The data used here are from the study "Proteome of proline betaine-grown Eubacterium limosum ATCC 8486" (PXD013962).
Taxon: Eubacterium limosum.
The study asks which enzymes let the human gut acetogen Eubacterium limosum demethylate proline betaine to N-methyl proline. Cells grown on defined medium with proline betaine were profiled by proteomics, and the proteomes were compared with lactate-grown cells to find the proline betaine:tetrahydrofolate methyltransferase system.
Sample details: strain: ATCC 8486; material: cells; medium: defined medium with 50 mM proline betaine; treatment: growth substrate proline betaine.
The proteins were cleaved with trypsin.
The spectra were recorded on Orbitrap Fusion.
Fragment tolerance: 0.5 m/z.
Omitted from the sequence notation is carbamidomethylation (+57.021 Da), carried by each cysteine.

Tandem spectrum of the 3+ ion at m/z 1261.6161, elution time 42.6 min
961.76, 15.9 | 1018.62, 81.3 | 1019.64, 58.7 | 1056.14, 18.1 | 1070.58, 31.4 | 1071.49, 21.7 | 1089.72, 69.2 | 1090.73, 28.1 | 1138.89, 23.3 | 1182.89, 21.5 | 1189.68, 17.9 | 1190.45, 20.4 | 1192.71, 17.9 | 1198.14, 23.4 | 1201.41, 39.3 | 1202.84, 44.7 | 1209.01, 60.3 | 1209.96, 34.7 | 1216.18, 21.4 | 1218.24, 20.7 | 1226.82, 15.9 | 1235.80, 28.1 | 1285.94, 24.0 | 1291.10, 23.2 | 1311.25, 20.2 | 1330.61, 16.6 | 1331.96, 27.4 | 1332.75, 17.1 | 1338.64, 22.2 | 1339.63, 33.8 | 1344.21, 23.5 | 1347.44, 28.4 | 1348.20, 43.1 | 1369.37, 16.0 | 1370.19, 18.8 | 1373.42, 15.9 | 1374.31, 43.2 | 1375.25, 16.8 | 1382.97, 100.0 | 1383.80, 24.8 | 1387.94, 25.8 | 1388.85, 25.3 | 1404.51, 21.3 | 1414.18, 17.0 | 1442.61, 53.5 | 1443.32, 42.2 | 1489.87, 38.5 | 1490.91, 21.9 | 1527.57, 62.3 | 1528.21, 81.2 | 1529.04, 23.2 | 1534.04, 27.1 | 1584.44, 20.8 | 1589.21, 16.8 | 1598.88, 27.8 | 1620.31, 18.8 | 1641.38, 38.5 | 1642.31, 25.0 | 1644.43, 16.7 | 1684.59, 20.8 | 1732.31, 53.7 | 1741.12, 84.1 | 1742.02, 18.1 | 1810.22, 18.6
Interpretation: LTEGTNIGIGAQN[Deamidated]MHYETSGAFTGEIAGEMLTAIGVK
Assignment confidence: weak, 55%
Close rivals: LTEGTNIGIGAQ[Deamidated]NMHYETSGAFTGEIAGEMLTAIGVK - very weak, 20%; anything else - very weak, 25%
Precursor neutral mass: 3781.826 Da
What each peak is, assuming the first: 961.76 = y9 | 1018.62 = y10 | 1019.64 = y10 13C | 1089.72 = y11 | 1090.73 = y11 13C | 1198.14 = b23++ | 1202.84 = y12 | 1226.82 = b24++ | 1291.10 = b25++ | 1331.96 = y13 | 1374.31 = b27-H2O++ | 1388.85 = y14 | 1414.18 = y27++ | 1442.61 = y28++ | 1489.87 = y15 | 1490.91 = y15 13C | 1528.21 = y30++ | 1584.44 = y31++ | 1641.38 = y32++ | 1684.59 = b33++ | 1741.12 = b34++